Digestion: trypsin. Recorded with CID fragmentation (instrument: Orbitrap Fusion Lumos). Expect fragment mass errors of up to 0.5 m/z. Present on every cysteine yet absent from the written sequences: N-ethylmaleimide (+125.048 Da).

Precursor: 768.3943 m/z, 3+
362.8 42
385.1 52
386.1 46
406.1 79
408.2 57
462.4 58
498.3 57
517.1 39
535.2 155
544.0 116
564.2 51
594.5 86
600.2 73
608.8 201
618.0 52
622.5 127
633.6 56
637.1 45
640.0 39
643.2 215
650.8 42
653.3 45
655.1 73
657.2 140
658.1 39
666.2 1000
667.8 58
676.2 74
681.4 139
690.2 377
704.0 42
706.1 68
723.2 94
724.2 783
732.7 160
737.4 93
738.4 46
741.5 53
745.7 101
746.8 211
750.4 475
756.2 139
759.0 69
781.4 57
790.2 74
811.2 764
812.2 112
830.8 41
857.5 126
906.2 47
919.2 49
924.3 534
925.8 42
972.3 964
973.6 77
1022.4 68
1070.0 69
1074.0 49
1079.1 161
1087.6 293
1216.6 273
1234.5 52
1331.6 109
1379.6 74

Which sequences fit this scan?
RSENGVITDPFYLSPEHTLK, probability 0.99

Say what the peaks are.
498.3 y4
724.2 y6
811.2 y7
924.3 y8
1087.6 y9
1234.5 y10
618.0 y10++
1331.6 y11
666.2 y11++
830.8 y14++
1074.0 y19++
544.0 b5
643.2 b6
756.2 b7
857.5 b8
535.2 b10++
1216.6 b11
1379.6 b12
690.2 b12++
746.8 b13++
790.2 b14++
1022.4 b18++
1079.1 b19++
657.2 y11-H2O++
608.8 b11++ or y10-H2O++
681.4 b12-H2O++ or y18-H2O+++
972.3 b9 or b17++
812.2 y7 isotope

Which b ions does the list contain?
b5, b6, b7, b8, b10, b11, b12, b13, b14, b18 and b19.

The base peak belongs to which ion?
m/z 666.2 corresponds to y11++, i.e. the last 11 residues (PFYLSPEHTLK), charge 2+.

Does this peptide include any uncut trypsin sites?
Cleavage was missed after R1, for a total of 1.

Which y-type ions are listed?
y4, y6, y7, y8, y9, y10, y11, y14 and y19.